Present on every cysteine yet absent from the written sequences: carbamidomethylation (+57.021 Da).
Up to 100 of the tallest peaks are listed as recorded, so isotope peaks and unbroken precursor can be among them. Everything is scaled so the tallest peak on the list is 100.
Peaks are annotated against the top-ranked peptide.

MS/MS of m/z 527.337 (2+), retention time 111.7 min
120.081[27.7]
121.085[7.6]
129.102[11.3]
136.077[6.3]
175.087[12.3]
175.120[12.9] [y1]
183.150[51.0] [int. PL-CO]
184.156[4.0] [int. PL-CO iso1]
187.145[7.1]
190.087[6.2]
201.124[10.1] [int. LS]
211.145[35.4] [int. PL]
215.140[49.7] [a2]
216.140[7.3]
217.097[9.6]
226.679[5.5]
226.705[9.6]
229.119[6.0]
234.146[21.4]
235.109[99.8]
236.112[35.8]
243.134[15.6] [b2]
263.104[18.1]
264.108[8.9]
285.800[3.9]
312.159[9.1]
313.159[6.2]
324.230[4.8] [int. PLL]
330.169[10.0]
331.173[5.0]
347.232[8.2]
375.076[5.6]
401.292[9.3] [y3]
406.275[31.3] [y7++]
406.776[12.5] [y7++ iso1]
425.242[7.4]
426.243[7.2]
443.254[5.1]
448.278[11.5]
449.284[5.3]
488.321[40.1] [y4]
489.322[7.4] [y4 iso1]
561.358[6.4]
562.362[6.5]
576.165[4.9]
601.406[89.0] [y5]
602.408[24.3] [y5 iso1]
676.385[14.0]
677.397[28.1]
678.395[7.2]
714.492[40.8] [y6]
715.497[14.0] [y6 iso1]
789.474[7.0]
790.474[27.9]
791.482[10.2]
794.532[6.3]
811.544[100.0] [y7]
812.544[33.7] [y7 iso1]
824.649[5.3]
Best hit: LEPLLSIIR
Confidence: firm
Elemental formula: C49H88N12O13
Intensity explained: 54%
Bond coverage: 6 of 8
From protein: Myb-binding protein 1A (MYBBP1A, Q9BQG0)
Precursor neutral mass: 1052.659 Da
Cleavage: one end was not made by the enzyme

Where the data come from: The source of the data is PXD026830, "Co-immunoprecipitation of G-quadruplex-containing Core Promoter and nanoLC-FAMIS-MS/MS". The sample comes from Homo sapiens. Sample details: strain: HEK293T; material: nuclear extract; extract: pull-down with biotinylated G4-containing core promoter DNA; treatment: vehicle (DMSO). Enzyme used for proteolysis: trypsin. Fragment spectra were generated by HCD and measured on Orbitrap Exploris 480.